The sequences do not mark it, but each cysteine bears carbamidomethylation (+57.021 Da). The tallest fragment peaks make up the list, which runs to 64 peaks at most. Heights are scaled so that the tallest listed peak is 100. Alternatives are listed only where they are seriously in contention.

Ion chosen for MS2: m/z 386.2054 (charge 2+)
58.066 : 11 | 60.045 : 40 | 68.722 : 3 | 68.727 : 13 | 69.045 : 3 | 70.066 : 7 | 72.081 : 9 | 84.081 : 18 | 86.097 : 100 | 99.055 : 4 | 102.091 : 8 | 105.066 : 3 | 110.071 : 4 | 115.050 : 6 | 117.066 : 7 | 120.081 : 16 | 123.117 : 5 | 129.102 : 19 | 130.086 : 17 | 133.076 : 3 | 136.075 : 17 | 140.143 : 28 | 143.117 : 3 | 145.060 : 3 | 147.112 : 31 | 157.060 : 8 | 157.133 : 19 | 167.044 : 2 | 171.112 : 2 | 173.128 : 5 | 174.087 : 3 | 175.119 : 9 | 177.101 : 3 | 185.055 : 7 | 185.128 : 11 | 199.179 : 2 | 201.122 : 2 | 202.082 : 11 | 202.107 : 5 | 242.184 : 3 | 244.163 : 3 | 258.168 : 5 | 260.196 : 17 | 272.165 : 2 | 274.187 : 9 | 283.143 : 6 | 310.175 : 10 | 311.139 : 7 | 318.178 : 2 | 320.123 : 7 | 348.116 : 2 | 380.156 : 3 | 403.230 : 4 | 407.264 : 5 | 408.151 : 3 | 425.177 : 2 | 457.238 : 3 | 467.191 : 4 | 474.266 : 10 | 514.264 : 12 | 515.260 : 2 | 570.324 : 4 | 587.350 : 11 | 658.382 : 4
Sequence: GSLGFYK (medium)
Precursor neutral mass: 770.396 Da
Matched peaks:
86.097: imm. L/I
60.045: imm. S
147.112: y1
129.102: y1-H2O
84.081: imm. K-NH3
130.086: y1-NH3
136.075: imm. Y
120.081: imm. F
514.264: y4
310.175: y2
117.066: a2
145.060: b2
457.238: y3
318.178: int LGF

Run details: The sample was taken from Danio rerio. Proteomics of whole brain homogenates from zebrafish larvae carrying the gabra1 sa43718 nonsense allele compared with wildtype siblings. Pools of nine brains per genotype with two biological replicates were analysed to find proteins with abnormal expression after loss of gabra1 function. The sample: material: whole brain homogenate. Enzymatic digestion was performed using trypsin. The spectra were recorded on Q Exactive.